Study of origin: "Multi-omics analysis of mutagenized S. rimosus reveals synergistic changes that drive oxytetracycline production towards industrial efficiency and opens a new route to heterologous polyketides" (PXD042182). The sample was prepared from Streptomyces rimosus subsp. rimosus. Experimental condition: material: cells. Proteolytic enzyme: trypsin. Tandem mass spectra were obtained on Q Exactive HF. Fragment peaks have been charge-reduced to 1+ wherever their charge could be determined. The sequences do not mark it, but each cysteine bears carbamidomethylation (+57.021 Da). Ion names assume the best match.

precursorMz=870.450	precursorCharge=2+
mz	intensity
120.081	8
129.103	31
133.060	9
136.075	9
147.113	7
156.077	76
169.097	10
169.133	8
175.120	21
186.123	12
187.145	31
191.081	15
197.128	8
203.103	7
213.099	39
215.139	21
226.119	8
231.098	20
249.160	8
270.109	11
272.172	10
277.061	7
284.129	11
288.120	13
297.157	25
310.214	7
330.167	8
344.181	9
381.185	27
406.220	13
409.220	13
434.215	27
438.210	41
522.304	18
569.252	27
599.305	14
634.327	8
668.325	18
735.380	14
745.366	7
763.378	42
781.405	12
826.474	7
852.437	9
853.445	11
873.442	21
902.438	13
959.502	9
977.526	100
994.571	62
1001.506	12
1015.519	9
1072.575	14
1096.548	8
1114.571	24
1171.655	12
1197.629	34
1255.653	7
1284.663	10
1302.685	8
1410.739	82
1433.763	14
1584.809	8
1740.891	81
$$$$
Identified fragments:
- 156.077: y1
- 169.097: int. PA
- 187.145: a2
- 197.128: b2-H2O
- 213.099: y2
- 215.139: b2
- 226.119: int. GPA
- 297.157: int. PAQ
- 310.214: int. PVI
- 330.167: b3
- 381.185: y4
- 434.215: int. PAQH
- 438.210: y5
- 569.252: y6
- 668.325: y7
- 735.380: a7
- 745.366: b7-H2O
- 763.378: b7
- 781.405: y8
- 959.502: b9
- 977.526: y10
- 1072.575: b10
- 1114.571: y11
- 1171.655: b11
- 1284.663: b12-H2O
- 1302.685: b12
- 1410.739: y14
- 1584.809: b16
Interpretation: TLDPAQHPVIVMGPAGH
Assignment confidence: 99%
Elemental formula: C77H122N22O22S
Explained intensity: 56%
Cleavages seen: 11 of 16
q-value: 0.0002
Taxon: Streptomyces rimosus
Observed mass: 1738.885 Da
Order taken from the database: T1-L2, P4-Q6, P8-V9, P14-A15